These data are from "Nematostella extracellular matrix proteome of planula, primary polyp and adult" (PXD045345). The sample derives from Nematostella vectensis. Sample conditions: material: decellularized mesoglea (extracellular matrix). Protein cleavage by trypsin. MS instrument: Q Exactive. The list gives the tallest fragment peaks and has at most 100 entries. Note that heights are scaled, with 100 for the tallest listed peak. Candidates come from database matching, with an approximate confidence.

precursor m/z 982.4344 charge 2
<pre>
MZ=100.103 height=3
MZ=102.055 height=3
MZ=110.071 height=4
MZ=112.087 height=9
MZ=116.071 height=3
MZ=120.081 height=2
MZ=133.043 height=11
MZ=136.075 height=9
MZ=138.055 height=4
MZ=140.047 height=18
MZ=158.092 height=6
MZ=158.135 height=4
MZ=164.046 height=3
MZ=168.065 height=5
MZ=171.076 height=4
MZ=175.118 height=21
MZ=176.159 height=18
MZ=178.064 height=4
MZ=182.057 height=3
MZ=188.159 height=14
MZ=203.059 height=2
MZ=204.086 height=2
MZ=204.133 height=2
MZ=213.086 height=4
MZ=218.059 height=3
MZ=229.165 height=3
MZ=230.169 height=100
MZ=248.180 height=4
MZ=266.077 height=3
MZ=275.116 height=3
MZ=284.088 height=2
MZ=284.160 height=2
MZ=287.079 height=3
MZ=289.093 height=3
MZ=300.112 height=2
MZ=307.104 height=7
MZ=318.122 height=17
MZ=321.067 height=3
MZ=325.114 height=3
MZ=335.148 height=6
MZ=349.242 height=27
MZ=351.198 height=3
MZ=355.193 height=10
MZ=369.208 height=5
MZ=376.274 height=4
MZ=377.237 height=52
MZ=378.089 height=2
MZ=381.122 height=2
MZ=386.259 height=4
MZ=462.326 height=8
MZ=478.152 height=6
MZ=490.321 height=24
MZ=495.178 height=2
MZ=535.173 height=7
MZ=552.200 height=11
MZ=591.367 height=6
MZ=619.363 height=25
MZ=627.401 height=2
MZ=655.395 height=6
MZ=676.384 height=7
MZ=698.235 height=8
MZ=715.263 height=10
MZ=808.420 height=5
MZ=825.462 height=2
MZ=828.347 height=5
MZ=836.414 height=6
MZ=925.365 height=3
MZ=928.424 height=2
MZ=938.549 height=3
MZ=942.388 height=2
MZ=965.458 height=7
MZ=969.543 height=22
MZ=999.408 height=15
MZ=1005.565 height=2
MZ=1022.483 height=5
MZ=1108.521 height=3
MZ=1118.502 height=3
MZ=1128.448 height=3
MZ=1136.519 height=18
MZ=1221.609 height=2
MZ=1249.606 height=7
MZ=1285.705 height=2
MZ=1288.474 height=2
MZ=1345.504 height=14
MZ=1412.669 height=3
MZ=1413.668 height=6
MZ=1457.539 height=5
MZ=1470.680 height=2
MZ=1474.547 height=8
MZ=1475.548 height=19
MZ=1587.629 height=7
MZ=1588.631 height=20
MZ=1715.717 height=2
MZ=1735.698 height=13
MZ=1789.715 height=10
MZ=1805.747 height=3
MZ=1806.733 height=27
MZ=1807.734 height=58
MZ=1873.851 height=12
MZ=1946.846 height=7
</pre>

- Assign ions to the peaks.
  175.12 [y1], 335.15 [y2], 495.18 [y3], 552.20 [y4], 715.26 [y5], 828.35 [y6], 942.39 [y7], 999.41 [y8], 1128.45 [y9], 1288.47 [y10], 1345.50 [y11], 1474.55 [y12], 1587.63 [y13], 377.24 [b1], 490.32 [b2], 619.36 [b3], 676.38 [b4], 836.41 [b5], 965.46 [b6], 1022.48 [b7], 1136.52 [b8], 1249.61 [b9], 1412.67 [b10], 158.09 [y1-NH3], 318.12 [y2-NH3], 478.15 [y3-NH3], 535.17 [y4-NH3], 698.24 [y5-NH3], 925.37 [y7-NH3], 1118.50 [b8-H2O], 349.24 [a1], 462.33 [a2], 591.37 [a3], 808.42 [a5], 1108.52 [a8], 1221.61 [a9], 218.06 [internal-GC(+57.02)], 321.07 [internal-C(+57.02)C(+57.02)], 378.09 [internal-GC(+57.02)C(+57.02)], 381.12 [internal-YGC(+57.02)], 102.06 [imm E], 112.09 [imm R-NH3], 120.08 [imm F], 133.04 [imm C(cam)], 136.08 [imm Y], 230.17 [cleaved tag]

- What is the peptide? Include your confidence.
  (+229.16)-FLEGC(+57.02)EGNIYGC(+57.02)C(+57.02)R (prob. 99%)

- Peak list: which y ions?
  y1, y2, y3, y4, y5, y6, y7, y8, y9, y10, y11, y12 and y13.

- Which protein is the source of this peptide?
  Uncharacterized protein (NEMVEDRAFT_v1g246170, A7SMA5), residues 428 to 441.